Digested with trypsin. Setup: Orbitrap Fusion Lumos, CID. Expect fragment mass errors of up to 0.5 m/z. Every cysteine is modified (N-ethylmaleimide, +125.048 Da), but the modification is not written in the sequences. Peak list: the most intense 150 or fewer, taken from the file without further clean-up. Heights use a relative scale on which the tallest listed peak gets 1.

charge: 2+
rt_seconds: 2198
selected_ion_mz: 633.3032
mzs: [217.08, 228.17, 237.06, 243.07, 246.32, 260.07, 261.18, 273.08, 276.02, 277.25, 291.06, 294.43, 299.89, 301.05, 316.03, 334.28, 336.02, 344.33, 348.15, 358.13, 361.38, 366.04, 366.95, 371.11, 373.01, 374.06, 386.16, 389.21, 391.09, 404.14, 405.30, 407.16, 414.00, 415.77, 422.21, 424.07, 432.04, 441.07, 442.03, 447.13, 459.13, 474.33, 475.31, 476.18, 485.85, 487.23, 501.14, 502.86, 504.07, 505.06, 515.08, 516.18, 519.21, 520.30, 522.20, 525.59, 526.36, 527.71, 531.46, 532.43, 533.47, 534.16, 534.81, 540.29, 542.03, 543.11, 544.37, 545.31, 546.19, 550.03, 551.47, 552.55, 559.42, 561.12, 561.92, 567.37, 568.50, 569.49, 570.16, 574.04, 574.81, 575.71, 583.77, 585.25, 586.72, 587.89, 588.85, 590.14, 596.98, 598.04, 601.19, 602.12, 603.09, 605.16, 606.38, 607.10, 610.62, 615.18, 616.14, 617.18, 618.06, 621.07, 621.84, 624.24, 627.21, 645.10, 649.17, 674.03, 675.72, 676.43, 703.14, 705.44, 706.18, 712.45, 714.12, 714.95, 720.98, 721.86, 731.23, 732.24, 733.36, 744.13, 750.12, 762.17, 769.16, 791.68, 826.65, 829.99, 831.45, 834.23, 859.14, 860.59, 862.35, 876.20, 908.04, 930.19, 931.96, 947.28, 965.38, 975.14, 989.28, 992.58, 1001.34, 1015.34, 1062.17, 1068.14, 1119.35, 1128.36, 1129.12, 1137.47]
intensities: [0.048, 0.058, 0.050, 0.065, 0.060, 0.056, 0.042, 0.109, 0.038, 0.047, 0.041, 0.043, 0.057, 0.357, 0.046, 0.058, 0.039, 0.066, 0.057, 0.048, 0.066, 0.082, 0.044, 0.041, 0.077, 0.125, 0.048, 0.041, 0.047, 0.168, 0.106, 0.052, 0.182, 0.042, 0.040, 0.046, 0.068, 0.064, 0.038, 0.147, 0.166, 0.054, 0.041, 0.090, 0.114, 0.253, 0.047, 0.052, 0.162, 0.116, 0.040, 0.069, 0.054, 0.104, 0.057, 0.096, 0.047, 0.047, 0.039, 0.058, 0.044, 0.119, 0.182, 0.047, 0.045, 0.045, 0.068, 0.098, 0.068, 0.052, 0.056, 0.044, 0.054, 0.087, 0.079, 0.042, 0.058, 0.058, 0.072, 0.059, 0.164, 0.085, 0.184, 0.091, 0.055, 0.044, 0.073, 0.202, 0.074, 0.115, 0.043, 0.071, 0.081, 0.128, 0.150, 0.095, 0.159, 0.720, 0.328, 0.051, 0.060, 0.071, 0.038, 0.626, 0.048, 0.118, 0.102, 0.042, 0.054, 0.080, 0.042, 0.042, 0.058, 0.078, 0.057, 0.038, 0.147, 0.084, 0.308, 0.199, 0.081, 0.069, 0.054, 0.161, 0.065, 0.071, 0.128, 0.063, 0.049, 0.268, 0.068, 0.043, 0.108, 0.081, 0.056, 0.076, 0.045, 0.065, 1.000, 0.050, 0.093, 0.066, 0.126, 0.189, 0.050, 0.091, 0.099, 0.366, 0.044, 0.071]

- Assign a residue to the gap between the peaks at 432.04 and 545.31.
  Observed 113.27, residue mass 113.08, matched to leucine or isoleucine (L/I).

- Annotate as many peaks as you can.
  291.06	y(3)
404.14	y(4)
590.14	y(6)
834.23	y(8)
965.38	y(9)
1128.36	y(10)
301.05	b(2)
432.04	b(3)
545.31	b(4)
862.35	b(7)
1119.35	b(10)
703.14	y(7)-H2O
414.00	b(3)-H2O
273.08	a(2) or y(3)-H2O
624.24	p-H2O^2+

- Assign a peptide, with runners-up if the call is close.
  HYMLMGELSGK [99%]